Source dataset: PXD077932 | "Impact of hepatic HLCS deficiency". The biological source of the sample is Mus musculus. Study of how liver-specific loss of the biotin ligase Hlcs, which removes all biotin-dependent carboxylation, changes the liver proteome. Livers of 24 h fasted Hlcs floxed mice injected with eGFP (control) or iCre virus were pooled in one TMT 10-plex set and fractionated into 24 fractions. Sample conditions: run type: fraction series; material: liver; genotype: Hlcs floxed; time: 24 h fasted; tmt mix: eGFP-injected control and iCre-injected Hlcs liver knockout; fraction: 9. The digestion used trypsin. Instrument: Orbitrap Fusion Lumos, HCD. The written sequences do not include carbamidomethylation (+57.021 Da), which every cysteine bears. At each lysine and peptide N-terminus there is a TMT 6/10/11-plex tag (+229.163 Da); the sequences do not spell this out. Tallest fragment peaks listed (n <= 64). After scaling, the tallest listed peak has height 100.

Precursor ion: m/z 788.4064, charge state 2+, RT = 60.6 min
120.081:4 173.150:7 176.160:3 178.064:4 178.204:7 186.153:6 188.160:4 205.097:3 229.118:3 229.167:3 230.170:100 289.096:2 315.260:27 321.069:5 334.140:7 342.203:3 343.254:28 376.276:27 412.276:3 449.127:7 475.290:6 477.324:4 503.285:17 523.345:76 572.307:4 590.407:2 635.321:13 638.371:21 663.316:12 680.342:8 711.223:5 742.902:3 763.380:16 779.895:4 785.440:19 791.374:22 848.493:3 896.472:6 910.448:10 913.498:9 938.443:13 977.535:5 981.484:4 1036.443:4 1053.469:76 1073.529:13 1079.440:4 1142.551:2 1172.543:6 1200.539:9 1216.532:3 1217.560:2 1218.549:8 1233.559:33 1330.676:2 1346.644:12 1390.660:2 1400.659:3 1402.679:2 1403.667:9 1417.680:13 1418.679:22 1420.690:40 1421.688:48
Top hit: ICCQFDFK
Est. probability: 0.99
Formula: C65[13C]8H112N14[15N]2O18S2 | Intensity explained: 69% | Observed mass: 1574.798 Da | Order not shown by the fragments: none
Ion assignments:
* 376.276 = y1 +K
* 523.345 = y2 +F
* 638.371 = y3 +D
* 785.440 = y4 +F
* 913.498 = y5 +Q
* 1073.529 = y6 +C
* 1233.559 = y7 +C
* 343.254 = b1 +I
* 503.285 = b2 +C
* 663.316 = b3 +C
* 791.374 = b4 +Q
* 938.443 = b5 +F
* 1053.469 = b6 +D
* 1200.539 = b7 +F
* 896.472 = y5-NH3
* 1216.532 = y7-NH3
* 1036.443 = b6-NH3
* 315.260 = a1
* 475.290 = a2
* 635.321 = a3
* 763.380 = a4
* 910.448 = a5
* 1172.543 = a7
* 779.895 = p-NH3++
* 289.096 = int. CQ
* 321.069 = int. CC
* 449.127 = int. CCQ
* 120.081 = immonium F
* 230.170 = tag ion